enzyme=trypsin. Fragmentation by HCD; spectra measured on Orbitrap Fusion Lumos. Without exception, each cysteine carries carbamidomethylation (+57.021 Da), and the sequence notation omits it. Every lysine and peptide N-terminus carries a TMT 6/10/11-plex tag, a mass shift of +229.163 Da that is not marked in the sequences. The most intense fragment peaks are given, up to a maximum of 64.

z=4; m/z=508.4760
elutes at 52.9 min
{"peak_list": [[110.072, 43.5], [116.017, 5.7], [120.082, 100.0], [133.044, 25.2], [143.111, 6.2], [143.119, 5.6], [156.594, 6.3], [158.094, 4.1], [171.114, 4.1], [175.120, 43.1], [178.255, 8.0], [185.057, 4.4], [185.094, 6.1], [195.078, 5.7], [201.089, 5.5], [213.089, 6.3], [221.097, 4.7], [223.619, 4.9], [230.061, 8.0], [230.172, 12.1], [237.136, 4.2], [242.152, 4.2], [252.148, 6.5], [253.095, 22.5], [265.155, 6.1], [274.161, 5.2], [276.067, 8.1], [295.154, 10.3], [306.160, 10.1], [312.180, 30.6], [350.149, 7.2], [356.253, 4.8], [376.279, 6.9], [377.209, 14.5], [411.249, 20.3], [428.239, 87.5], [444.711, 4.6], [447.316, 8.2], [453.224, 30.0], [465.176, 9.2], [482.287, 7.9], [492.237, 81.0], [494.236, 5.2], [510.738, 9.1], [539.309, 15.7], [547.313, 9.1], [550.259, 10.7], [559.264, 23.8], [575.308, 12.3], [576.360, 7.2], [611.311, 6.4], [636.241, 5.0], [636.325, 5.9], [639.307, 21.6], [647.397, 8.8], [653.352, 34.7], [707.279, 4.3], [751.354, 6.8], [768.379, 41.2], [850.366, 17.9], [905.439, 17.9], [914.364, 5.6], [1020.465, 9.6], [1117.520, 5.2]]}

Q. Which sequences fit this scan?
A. M[Oxidation]DFCDPDHDNGAVHR
Confidence: 0.99

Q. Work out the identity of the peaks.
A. 110.072 [immonium H] | 120.082 [immonium F] | 133.044 [immonium C(cam)] | 143.119 [int. AV-28] | 156.594 [y2^2+] | 158.094 [y1-17] | 171.114 [int. AV] | 175.120 [y1] | 185.094 [int. DP-28] | 213.089 [int. DP] | 230.172 [tag ion] | 237.136 [int. VH] | 253.095 [int. DH] | 276.067 [int. CD] | 295.154 [y2-17] | 312.180 [y2] | 350.149 [int. PDH] | 377.209 [b1] | 411.249 [y3] | 428.239 [b2-64] | 444.711 [y8-17^2+] | 453.224 [y8^2+] | 465.176 [int. DPDH] | 482.287 [y4] | 492.237 [b2] | 510.738 [y9^2+] | 539.309 [y5] | 550.259 [y10-18^2+] | 559.264 [y10^2+] | 575.308 [b3-64] | 611.311 [a3] | 636.241 [int. PDHDNG] | 636.325 [y6-17] | 639.307 [b3] | 653.352 [y6] | 751.354 [y7-17] | 768.379 [y7] | 850.366 [b5-64] | 905.439 [y8] | 914.364 [b5] | 1020.465 [y9] | 1117.520 [y10]